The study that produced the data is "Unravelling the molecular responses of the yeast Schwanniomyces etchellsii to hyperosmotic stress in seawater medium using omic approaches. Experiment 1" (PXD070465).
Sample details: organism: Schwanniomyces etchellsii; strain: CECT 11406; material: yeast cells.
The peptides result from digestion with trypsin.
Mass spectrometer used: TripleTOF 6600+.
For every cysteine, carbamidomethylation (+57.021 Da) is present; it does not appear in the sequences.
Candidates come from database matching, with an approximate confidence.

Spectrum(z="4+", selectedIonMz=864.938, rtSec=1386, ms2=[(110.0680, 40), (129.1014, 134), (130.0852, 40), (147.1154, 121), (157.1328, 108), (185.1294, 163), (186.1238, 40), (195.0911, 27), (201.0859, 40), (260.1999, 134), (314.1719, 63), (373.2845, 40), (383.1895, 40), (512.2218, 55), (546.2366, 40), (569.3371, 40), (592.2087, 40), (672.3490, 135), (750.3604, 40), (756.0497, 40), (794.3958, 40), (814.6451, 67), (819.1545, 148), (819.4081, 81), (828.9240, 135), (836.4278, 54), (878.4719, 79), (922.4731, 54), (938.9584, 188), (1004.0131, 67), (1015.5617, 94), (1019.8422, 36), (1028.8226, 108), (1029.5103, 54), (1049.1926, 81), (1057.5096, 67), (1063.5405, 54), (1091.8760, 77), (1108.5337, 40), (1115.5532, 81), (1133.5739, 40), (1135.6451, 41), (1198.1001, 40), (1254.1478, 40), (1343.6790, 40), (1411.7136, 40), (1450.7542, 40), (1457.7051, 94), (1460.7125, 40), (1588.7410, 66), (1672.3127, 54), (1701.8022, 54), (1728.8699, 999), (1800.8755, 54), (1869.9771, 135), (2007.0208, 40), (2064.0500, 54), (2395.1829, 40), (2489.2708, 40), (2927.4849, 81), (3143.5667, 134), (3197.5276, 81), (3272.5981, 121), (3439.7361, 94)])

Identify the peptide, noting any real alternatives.
- LAESEYEKLQTTGHNVVVDVNDDRNQEILK: 0.99

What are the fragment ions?
m/z 129.10: y_1-H2O
m/z 130.09: y_1-NH3
m/z 147.12: y_1
m/z 157.13: a_2
m/z 185.13: b_2
m/z 201.09: int(AE)
m/z 260.20: y_2
m/z 314.17: b_3
m/z 373.28: y_3
m/z 383.19: b_4-H2O
m/z 672.35: y_11^2
m/z 756.05: y_20^3
m/z 794.40: b_14^2
m/z 828.92: y_14^2
m/z 836.43: y_22^3
m/z 878.47: y_15^2
m/z 1004.01: y_17^2
m/z 1015.56: y_8
m/z 1028.82: b_27^3
m/z 1057.51: b_19^2
m/z 1063.54: b_9
m/z 1133.57: y_20^2
m/z 1254.15: y_22^2
m/z 1343.68: y_11
m/z 1672.31: y_29^2
m/z 1701.80: b_15
m/z 1728.87: precursor^2
m/z 1800.88: b_16
m/z 1869.98: y_16
m/z 2007.02: y_17
m/z 2064.05: y_18
m/z 2489.27: y_22-H2O
m/z 2927.48: y_25
m/z 3143.57: y_27
m/z 3197.53: b_28
m/z 3272.60: y_28

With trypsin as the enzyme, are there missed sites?
2 skipped, after K8 and R24.

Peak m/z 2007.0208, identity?
Peak at m/z 2007.0208, assigned y_17: the last 17 residues (HNVVVDVNDDRNQEILK), charge 1+.

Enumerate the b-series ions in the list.
b2, b3, b9, b14, b15, b16, b19, b27 and b28.